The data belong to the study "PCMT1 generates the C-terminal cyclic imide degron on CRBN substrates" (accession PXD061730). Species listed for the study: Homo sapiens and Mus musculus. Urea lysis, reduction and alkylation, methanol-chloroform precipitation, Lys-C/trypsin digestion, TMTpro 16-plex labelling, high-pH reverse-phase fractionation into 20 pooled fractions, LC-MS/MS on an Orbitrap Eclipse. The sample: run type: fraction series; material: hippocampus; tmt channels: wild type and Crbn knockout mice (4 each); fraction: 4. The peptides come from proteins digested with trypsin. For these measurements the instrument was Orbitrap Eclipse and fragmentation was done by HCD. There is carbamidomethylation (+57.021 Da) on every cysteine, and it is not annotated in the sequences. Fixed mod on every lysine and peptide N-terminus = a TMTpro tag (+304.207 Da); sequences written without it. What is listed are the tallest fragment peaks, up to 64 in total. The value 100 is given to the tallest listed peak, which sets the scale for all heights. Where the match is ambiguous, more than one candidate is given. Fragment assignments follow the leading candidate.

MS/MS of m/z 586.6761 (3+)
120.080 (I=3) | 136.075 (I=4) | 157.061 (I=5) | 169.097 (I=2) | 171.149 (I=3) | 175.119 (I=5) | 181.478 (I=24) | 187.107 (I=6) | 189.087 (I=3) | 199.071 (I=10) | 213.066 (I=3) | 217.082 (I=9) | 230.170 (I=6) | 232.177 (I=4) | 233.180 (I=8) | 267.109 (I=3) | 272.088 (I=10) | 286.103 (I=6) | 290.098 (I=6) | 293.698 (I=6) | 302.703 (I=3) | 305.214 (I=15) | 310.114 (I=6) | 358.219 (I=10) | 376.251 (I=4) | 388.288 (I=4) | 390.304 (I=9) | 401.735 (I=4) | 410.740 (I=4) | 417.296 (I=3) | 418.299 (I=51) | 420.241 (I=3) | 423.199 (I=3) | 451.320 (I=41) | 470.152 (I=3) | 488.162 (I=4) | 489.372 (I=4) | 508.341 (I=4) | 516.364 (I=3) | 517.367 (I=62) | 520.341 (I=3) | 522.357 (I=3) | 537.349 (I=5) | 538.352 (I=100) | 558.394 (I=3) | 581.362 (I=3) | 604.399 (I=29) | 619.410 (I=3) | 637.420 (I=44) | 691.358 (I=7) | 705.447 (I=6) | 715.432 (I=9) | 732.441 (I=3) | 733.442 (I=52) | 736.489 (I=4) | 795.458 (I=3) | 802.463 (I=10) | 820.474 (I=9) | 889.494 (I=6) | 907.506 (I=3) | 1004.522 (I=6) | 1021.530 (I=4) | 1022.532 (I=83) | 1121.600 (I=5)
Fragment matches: 451.320 -> y1 +K | 538.352 -> y2 +S | 637.420 -> y3 +V | 736.489 -> y4 +V | 418.299 -> b1 +L | 517.367 -> b2 +V | 604.399 -> b3 +S | 733.442 -> b4 +E | 820.474 -> b5 +S | 907.506 -> b6 +S | 1022.532 -> b7 +D | 1121.600 -> b8 +V | 520.341 -> y2-H2O | 619.410 -> y3-H2O | 715.432 -> b4-H2O | 802.463 -> b5-H2O | 889.494 -> b6-H2O | 1004.522 -> b7-H2O | 390.304 -> a1 | 489.372 -> a2 | 705.447 -> a4 | 169.097 -> int(VS-H2O) | 187.107 -> int(VS) | 189.087 -> int(SE-CO) | 199.071 -> int(SE-H2O) | 217.082 -> int(SE) | 272.088 -> int(SSD-H2O) | 290.098 -> int(SSD) | 305.214 -> cleaved tag
Assignment: LVSESSDVVSK 0.99
Modified residues: only the fixed ones
Chemical formula: C64[13C]14H134N14[15N]4O26
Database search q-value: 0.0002
Source protein: Keratin, type II cytoskeletal 8 (Krt8, P11679)
Species: Mus musculus
Neutral mass: 1757.006 Da
Order not shown by the fragments: none